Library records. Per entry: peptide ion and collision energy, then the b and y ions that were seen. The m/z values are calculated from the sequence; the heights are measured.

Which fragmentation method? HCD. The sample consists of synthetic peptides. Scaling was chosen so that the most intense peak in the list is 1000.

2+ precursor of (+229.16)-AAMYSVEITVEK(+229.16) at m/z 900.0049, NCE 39
301.21: 790 "b1+"
372.24: 1000 "b2+"
376.28: 840 "y1+"
503.28: 920 "b3+"
505.32: 500 "y2+"
604.39: 300 "y3+"
666.35: 520 "b4+"
705.43: 470 "y4+"
753.38: 570 "b5+"
818.52: 300 "y5+"
852.45: 360 "b6+"
947.56: 230 "y6+"
981.49: 690 "b7+"
1046.63: 120 "y7+"
1094.58: 250 "b8+"
1133.66: 220 "y8+"
1195.62: 140 "b9+"
1296.72: 130 "y9+"
1423.73: 60 "b11+"
1427.77: 50 "y10+"
1498.80: 40 "y11+"

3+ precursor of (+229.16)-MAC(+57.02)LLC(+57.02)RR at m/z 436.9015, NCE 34
166.11: 60 "y2++"
175.12: 560 "y1+"
246.13: 80 "y3++"
302.67: 60 "y4++"
331.22: 40 "y2+"
359.21: 80 "y5++"
361.21: 150 "b1+"
432.25: 640 "b2+"
439.23: 50 "y6++"
474.75: 250 "y7++"
491.25: 140 "y3+"
567.79: 180 "b7++"
592.28: 1000 "b3+"
604.33: 60 "y4+"
705.36: 340 "b4+"
818.45: 70 "b5+"

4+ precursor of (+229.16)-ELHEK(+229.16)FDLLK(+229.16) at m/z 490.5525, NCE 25
245.18: 30 "y2++"
301.73: 10 "y3++"
305.18: 140 "b3++"
359.21: 50 "b1+"
365.89: 200 "b5+++"
369.70: 100 "b4++"
376.28: 330 "y1+"
414.91: 140 "b6+++"
453.26: 1000 "b7+++"
472.30: 70 "b2+"
489.36: 310 "y2+"
490.95: 460 "b8+++"
496.64: 20 "y8+++"
528.64: 140 "b9+++"
534.33: 50 "y9+++"
548.33: 40 "b5++"
602.44: 220 "y3+"
609.36: 40 "b3+"
611.40: 140 "y6++"
621.87: 20 "b6++"
675.92: 170 "y7++"
679.38: 120 "b7++"
717.47: 100 "y4+"
735.92: 80 "b8++"
864.54: 60 "y5+"

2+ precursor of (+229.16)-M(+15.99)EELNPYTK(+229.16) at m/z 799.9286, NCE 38
369.22: 20 "y4++"
376.28: 590 "y1+"
377.21: 100 "b1+"
477.32: 450 "y2+"
506.25: 50 "b2+"
635.29: 100 "b3+"
640.39: 100 "y3+"
737.44: 1000 "y4+"
748.37: 50 "b4+"
851.48: 220 "y5+"
862.42: 120 "b5+"
964.57: 80 "y6+"
1093.61: 50 "y7+"
1222.65: 50 "y8+"

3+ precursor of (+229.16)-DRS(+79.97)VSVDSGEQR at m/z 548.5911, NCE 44
175.12: 750 "y1+"
251.15: 660 "b2++"
303.18: 1000 "y2+"
334.65: 300 "b3++"
345.20: 380 "b1+"
432.22: 50 "y3+"
489.24: 190 "y4+"
501.30: 70 "b2+"
534.75: 80 "b7++"
576.27: 930 "y5+"
691.30: 460 "y6+"
790.37: 130 "y7+"
877.40: 190 "y8+"
976.47: 70 "y9+"

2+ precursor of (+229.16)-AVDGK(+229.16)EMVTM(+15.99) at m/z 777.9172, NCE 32
166.05: 50 "y1+"
267.10: 80 "y2+"
301.21: 210 "b1+"
400.28: 130 "b2+"
465.29: 60 "b5++"
515.30: 720 "b3+"
529.82: 410 "b6++"
572.32: 30 "b4+"
595.34: 780 "b7++"
644.87: 1000 "b8++"
695.39: 590 "b9++"
929.58: 20 "b5+"
1040.53: 120 "y7+"
1058.62: 30 "b6+"
1155.56: 30 "y8+"
1189.67: 50 "b7+"
1254.63: 30 "y9+"
1288.73: 50 "b8+"
1389.78: 10 "b9+"

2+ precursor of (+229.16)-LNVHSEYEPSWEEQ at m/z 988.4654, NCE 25
147.08: 150 "y1+"
276.12: 70 "y2+"
405.16: 40 "y3+"
457.30: 30 "b2+"
536.78: 40 "b7++"
556.37: 70 "b3+"
591.24: 80 "y4+"
601.31: 240 "b8++"
649.83: 60 "b9++"
693.35: 130 "b10++"
693.42: 120 "b4+"
775.33: 570 "y6+"
780.46: 90 "b5+"
786.39: 90 "b11++"
850.91: 500 "b12++"
904.37: 70 "y7+"
909.50: 190 "b6+"
915.43: 440 "b13++"
1072.56: 220 "b7+"
1201.61: 1000 "b8+"
1385.69: 70 "b10+"

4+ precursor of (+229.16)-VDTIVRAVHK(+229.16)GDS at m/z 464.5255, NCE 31
106.05: 41 "y1+"
221.08: 20 "y2+"
329.24: 20 "b1+"
386.71: 102 "y5++"
407.58: 490 "b9+++"
437.60: 20 "y10+++"
444.27: 571 "b2+"
457.29: 41 "b6++"
471.28: 714 "y11+++"
471.76: 20 "y7++"
492.81: 143 "b7++"
526.67: 306 "b10+++"
542.34: 1000 "b8++"
545.31: 286 "b3+"
545.68: 408 "b11+++"
549.81: 41 "y8++"
584.02: 224 "b12+++"
599.35: 245 "y9++"
610.87: 41 "b9++"
635.36: 245 "y4+"
655.89: 41 "y10++"
658.40: 61 "b4+"
706.41: 20 "y11++"
763.93: 61 "y12++"
772.42: 20 "y5+"

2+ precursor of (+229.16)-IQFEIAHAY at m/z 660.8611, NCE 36
182.08: 30 "y1+"
253.12: 20 "y2+"
343.25: 70 "b1+"
390.18: 110 "y3+"
461.21: 20 "y4+"
471.31: 120 "b2+"
534.81: 110 "b7++"
570.32: 40 "b8++"
618.38: 130 "b3+"
747.42: 740 "b4+"
860.51: 570 "b5+"
931.55: 1000 "b6+"

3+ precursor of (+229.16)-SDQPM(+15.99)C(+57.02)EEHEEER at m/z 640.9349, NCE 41
175.12: 210 "y1+"
304.16: 220 "y2+"
317.20: 40 "b1+"
350.16: 130 "y5++"
414.68: 10 "y6++"
432.23: 580 "b2+"
433.20: 110 "y3+"
479.20: 10 "y7++"
559.21: 20 "y8++"
560.29: 1000 "b3+"
562.25: 210 "y4+"
657.34: 40 "b4+"
699.31: 270 "y5+"
804.38: 40 "b5+"
828.35: 160 "y6+"
957.39: 120 "y7+"
1117.42: 150 "y8+"

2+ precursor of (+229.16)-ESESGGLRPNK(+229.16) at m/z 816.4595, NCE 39
359.21: 510 "b1+"
376.28: 300 "y1+"
446.24: 220 "b2+"
485.80: 90 "y7++"
523.28: 230 "b8++"
529.32: 370 "y8++"
575.29: 340 "b3+"
587.37: 1000 "y3+"
628.83: 190 "b10++"
637.36: 480 "y10++"
662.32: 110 "b4+"
719.34: 150 "b5+"
776.36: 170 "b6+"
889.45: 230 "b7+"
913.58: 70 "y6+"
970.60: 80 "y7+"
1045.55: 260 "b8+"
1057.63: 420 "y8+"
1186.67: 110 "y9+"
1256.64: 160 "b10+"
1273.71: 480 "y10+"

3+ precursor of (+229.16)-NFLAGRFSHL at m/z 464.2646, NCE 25
132.10: 160 "y1+"
269.16: 60 "y2+"
344.21: 80 "b1+"
356.19: 10 "y3+"
358.70: 20 "y6++"
394.21: 50 "y7++"
444.77: 70 "b6++"
450.76: 10 "y8++"
491.28: 450 "b2+"
503.26: 20 "y4+"
518.30: 40 "b7++"
561.82: 700 "b8++"
604.37: 110 "b3+"
630.35: 1000 "b9++"
675.40: 20 "b4+"
716.38: 120 "y6+"
787.42: 250 "y7+"
900.51: 10 "y8+"

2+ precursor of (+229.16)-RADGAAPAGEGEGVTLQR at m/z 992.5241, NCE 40
175.12: 530 "y1+"
303.18: 110 "y2+"
386.27: 260 "b1+"
457.31: 80 "b2+"
498.77: 60 "b9++"
517.31: 60 "y4+"
563.30: 140 "b10++"
572.34: 1000 "b3+"
591.81: 130 "b11++"
629.36: 60 "b4+"
656.33: 150 "b12++"
673.40: 340 "y6+"
684.84: 330 "b13++"
734.37: 90 "b14++"
771.43: 180 "b6+"
859.46: 280 "y8+"
905.47: 50 "b17++"
988.51: 60 "y9+"
1045.53: 60 "y10+"
1125.58: 120 "b10+"
1213.62: 280 "y12+"
1284.65: 120 "y13+"
1311.65: 100 "b12+"
1368.67: 120 "b13+"
1412.71: 540 "y15+"
1598.78: 110 "y17+"